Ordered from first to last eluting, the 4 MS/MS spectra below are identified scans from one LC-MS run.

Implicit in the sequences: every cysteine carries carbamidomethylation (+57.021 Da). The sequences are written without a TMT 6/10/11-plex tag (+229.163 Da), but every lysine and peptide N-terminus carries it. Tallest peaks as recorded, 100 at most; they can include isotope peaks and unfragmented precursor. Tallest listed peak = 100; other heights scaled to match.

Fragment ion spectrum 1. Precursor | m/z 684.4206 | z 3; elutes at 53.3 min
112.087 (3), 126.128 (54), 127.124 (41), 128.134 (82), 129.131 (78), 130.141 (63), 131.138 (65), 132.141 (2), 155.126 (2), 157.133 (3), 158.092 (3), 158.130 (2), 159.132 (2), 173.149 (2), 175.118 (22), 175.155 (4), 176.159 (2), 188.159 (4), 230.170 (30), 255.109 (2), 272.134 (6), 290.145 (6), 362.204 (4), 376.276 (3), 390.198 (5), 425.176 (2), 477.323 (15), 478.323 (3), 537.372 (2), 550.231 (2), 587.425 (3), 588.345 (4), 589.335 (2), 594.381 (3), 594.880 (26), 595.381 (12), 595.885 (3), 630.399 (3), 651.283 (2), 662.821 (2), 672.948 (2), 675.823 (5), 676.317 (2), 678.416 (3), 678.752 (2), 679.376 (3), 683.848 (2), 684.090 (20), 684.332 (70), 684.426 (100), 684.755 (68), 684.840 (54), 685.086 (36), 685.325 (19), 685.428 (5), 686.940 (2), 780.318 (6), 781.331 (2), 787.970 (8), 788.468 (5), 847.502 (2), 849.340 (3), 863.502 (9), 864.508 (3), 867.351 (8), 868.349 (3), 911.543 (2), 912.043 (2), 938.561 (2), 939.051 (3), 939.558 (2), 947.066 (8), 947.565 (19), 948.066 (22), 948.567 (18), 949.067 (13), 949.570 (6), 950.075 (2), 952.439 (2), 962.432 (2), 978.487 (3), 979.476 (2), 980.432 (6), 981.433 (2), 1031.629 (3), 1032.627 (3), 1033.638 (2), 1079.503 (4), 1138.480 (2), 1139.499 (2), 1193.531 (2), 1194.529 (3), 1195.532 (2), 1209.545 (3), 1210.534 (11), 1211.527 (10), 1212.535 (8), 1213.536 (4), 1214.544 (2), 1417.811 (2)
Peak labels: 126.13 [reporter ion] | 127.12 [reporter ion] | 128.13 [reporter ion] | 129.13 [reporter ion] | 130.14 [reporter ion] | 131.14 [reporter ion] | 132.14 [reporter ion iso1] | 230.17 [cleaved tag] | 376.28 [y1+] | 477.32 [y2+] | 478.32 [y2+ iso1] | 537.37 [b3++] | 587.43 [b1+] | 594.88 [b4++] | 595.38 [b4++ iso1] | 595.89 [b4++ iso2] | 630.40 [b5++] | 678.42 [prec-H2O+++] | 678.75 [prec-H2O+++ iso1] | 679.38 [y4+] | 686.94 [b6++] | 787.97 [b8++] | 788.47 [b8++ iso1] | 863.50 [y6+] | 864.51 [y6+ iso1]
Candidate sequences:
1) KKEDALSDTK (99%)
Cleavages seen: 7 of 9; Observed mass: 2050.240 Da
Likely interfering peptide: CCTESLVNR/2 at m/z 684.33, with 175.12 [y1+] | 550.23 [b2+] | 588.35 [y5+] | 651.28 [b3+] | 780.32 [b4+] | 867.35 [b5+] | 980.43 [b6+] | 1079.50 [b7+]

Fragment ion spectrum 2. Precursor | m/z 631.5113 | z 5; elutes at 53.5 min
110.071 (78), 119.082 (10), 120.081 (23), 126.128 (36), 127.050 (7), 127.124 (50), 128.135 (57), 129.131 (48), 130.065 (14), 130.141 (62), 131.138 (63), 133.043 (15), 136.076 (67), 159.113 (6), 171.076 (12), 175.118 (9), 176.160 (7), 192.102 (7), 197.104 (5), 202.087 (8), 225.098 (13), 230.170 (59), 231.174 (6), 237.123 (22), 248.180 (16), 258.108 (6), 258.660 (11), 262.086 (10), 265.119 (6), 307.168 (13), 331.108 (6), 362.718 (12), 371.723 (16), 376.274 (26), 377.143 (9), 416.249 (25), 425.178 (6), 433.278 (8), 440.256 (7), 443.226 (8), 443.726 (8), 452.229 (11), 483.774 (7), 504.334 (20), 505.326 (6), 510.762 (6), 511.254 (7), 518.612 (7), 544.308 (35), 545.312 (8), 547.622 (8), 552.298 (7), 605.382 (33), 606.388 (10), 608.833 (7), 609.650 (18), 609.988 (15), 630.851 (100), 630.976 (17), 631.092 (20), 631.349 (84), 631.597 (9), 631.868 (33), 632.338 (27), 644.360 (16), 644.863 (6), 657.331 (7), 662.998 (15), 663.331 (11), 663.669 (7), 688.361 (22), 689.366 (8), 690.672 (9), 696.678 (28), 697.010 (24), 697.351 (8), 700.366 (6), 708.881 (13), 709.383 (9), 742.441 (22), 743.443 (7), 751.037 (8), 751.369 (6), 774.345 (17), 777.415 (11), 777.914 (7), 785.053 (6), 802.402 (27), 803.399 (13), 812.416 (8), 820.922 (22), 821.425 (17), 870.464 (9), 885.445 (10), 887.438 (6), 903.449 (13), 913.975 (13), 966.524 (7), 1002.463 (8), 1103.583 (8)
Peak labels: 110.07 [Imm-H] | 126.13 [reporter ion] | 127.12 [reporter ion] | 128.14 [reporter ion] | 129.13 [reporter ion] | 130.14 [reporter ion] | 131.14 [reporter ion] | 133.04 [Imm-C(cam)] | 136.08 [Imm-Y] | 197.10 [SH-CO internal] | 225.10 [SH internal] | 230.17 [cleaved tag] | 231.17 [cleaved tag iso1] | 237.12 [TY-CO internal] | 262.09 [TC internal] | 265.12 [TY internal] | 362.72 [y4-H2O++] | 371.72 [y4++] | 376.27 [y1+] | 416.25 [b1+] | 425.18 [SHEA internal] | 440.26 [y5++] | 483.77 [y6++] | 504.33 [y2+] | 518.61 [y11+++] | 544.31 [b2+] | 545.31 [b2+ iso1] | 547.62 [y12+++] | 552.30 [y7++] | 605.38 [y3+] | 606.39 [y3+ iso1] | 608.83 [y8++] | 609.65 [y14+++] | 609.99 [y14+++ iso1] | 644.36 [y9++] | 644.86 [y9++ iso1] | 663.00 [y15+++] | 663.33 [y15+++ iso1] | 663.67 [y15+++ iso2] | 688.36 [b4+] | 689.37 [b4+ iso1] | 696.68 [y16+++] | 697.01 [y16+++ iso1] | 697.35 [y16+++ iso2] | 700.37 [y10-NH3++] | 708.88 [y10++] | 709.38 [y10++ iso1] | 742.44 [y4+] | 743.44 [y4+ iso1] | 751.04 [y17+++] | 751.37 [y17+++ iso1] | 777.42 [y11++] | 777.91 [y11++ iso1] | 802.40 [b5+] | 803.40 [b5+ iso1] | 812.42 [y12-NH3++] | 820.92 [y12++] | 821.43 [y12++ iso1] | 870.46 [y13++] | 885.45 [b6-H2O+] | 903.45 [b6+] | 913.98 [y14++] | 966.52 [y6+] | 1103.58 [y7+]
Candidate sequences:
1) WQSGNTYTCSVSHEALHSHHTQK (99%)
Cleavages seen: 21 of 22; Observed mass: 3152.520 Da

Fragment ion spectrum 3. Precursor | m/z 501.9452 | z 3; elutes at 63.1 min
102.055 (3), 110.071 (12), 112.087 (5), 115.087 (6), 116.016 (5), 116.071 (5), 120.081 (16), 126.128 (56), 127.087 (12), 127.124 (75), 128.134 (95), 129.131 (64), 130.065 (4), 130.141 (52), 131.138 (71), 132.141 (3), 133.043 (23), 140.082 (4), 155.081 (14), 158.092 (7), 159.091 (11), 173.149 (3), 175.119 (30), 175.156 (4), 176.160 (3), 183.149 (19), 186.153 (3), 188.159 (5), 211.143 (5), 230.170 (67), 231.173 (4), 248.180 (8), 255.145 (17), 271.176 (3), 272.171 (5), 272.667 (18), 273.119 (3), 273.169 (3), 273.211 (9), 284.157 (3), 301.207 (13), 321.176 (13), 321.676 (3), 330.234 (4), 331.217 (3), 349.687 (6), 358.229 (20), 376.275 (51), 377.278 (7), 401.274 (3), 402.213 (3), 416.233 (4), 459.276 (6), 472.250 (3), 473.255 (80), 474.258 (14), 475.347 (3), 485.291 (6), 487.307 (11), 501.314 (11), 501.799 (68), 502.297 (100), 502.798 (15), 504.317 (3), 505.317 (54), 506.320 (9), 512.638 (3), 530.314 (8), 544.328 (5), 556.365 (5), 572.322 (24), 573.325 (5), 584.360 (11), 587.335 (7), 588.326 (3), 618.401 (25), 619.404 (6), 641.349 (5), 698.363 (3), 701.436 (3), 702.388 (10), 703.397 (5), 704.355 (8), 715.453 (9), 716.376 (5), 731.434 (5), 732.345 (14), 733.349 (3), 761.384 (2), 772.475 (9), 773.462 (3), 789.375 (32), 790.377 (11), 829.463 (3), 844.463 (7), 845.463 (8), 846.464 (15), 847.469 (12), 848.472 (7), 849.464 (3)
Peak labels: 102.06 [Imm-E] | 126.13 [reporter ion] | 127.12 [reporter ion] | 128.13 [reporter ion] | 129.13 [reporter ion] | 130.14 [reporter ion] | 131.14 [reporter ion] | 132.14 [reporter ion iso1] | 133.04 [Imm-C(cam)] | 230.17 [cleaved tag] | 231.17 [cleaved tag iso1] | 330.23 [a1+] | 358.23 [b1+] | 376.28 [y1+] | 377.28 [y1+ iso1] | 473.26 [b2+] | 474.26 [b2+ iso1] | 487.31 [y2-H2O+] | 505.32 [y2+] | 506.32 [y2+ iso1] | 544.33 [a3+] | 572.32 [b3+] | 573.33 [b3+ iso1] | 618.40 [y3+] | 619.40 [y3+ iso1] | 715.45 [y4+] | 761.38 [a5+] | 772.48 [y5+] | 789.38 [b5+] | 790.38 [b5+ iso1]
Candidate sequences:
1) QDVCGPLEK (99%)
Cleavages seen: 8 of 8; Observed mass: 1502.814 Da

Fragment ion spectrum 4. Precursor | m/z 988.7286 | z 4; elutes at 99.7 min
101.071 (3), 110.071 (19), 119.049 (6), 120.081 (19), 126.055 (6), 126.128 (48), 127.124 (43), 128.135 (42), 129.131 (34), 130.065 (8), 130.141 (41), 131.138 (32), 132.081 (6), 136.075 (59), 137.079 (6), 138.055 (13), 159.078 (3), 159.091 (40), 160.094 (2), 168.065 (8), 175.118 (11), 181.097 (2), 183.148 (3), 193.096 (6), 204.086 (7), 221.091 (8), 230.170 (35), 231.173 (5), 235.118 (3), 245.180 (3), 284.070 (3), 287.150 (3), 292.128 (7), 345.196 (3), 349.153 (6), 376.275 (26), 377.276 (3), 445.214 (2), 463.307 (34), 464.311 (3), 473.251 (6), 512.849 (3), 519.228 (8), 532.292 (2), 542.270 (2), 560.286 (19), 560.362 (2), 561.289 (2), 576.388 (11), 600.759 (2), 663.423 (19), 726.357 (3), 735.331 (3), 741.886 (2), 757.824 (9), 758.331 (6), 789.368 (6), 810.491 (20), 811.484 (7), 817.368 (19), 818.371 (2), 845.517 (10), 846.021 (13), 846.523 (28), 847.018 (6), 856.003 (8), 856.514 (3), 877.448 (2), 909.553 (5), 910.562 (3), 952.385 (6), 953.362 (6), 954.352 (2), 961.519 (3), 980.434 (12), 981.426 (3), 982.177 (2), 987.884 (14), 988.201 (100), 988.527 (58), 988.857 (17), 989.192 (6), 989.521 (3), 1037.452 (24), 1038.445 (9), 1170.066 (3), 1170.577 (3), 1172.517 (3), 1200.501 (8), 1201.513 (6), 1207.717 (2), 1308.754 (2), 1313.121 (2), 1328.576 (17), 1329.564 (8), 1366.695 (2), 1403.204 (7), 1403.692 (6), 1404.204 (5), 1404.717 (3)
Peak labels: 101.07 [Imm-Q] | 110.07 [Imm-H] | 120.08 [Imm-F] | 126.13 [reporter ion] | 127.12 [reporter ion] | 128.14 [reporter ion] | 129.13 [reporter ion] | 130.14 [reporter ion] | 131.14 [reporter ion] | 136.08 [Imm-Y] | 137.08 [Imm-Y iso1] | 159.08 [SA internal] | 159.09 [Imm-W] | 160.09 [Imm-W iso1] | 193.10 [YG-CO internal] | 221.09 [YG internal] | 230.17 [cleaved tag] | 231.17 [cleaved tag iso1] | 292.13 [YQ internal] | 345.20 [b1+] | 376.28 [y1+] | 377.28 [y1+ iso1] | 463.31 [y2+] | 464.31 [y2+ iso1] | 473.25 [b2+] | 532.29 [a3+] | 542.27 [b3-H2O+] | 560.29 [b3+] | 561.29 [b3+ iso1] | 576.39 [y3+] | 663.42 [y4+] | 789.37 [a5+] | 810.49 [y5+] | 817.37 [b5+] | 818.37 [b5+ iso1] | 909.55 [y6+] | 910.56 [y6+ iso1] | 980.43 [b6+] | 1037.45 [b7+] | 1172.52 [a8+] | 1200.50 [b8+] | 1201.51 [b8+ iso1] | 1207.72 [y9+] | 1308.75 [y10+] | 1328.58 [b9+]
Candidate sequences:
1) DQSPCYGYQWVSAENEEAYHTANLVFSLSK (99%)
Cleavages seen: 16 of 29; Observed mass: 3950.885 Da

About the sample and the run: The sample is from Felis catus. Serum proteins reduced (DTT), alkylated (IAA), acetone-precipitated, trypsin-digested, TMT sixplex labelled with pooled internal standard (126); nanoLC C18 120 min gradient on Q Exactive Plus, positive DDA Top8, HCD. Proteolysis was carried out with trypsin.